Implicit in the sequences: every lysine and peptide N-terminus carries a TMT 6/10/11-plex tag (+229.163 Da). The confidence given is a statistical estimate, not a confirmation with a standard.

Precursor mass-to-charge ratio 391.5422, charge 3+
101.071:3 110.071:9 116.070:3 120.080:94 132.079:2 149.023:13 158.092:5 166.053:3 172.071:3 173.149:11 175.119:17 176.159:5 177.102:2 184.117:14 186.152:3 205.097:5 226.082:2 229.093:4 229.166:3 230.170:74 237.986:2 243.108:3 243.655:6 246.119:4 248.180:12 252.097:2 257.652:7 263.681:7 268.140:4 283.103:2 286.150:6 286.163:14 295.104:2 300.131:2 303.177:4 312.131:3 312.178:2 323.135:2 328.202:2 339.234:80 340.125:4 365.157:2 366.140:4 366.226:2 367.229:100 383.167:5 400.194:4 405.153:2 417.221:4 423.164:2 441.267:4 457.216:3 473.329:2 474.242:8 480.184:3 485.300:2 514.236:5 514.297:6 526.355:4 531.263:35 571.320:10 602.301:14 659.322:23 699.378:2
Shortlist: {"HFGAGGNQR": 0.99}
Modified residues: only the fixed ones; Elemental formula: C47[13C]4H78N17[15N]O14; Monoisotopic mass: 1171.6049 Da; Mass error: -0.1 ppm; Intensity explained: 81%; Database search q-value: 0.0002; Protein: Vacuolar protein sorting-associated protein 35 (VPS35, A0A8C0NC57); Position in protein: 516-524; Protein's organism: Canis lupus; Precursor neutral mass: 1171.605 Da; Order not fixed by the main ion series: none
Fragment ions:
ion	m/z
imm(Q)	101.071
imm(H)	110.071
imm(F)	120.080
y1-NH3+	158.092
int GN	172.071
y1+	175.119
int FG-CO	177.102
b1++	184.117
int FG	205.097
int GGN	229.093
tag ion	230.170
int NQ	243.108
b2++	257.652
y2-NH3+	286.150
b3++	286.163
int GNQ	300.131
y2+	303.177
a1+	339.234
b1+	367.229
y3-NH3+	400.194
y3+	417.221
y4-NH3+	457.216
y4+	474.242
y5-NH3+	514.236
b2+	514.297
y5+	531.263
b3+	571.320
y6+	602.301
y7+	659.322
b5+	699.378

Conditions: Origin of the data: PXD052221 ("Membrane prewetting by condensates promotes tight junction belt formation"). Organism(s): Canis lupus familiaris. Experimental condition: strain: MDCK-II. Protein cleavage by trypsin. Instrument for these spectra: Orbitrap Fusion Lumos.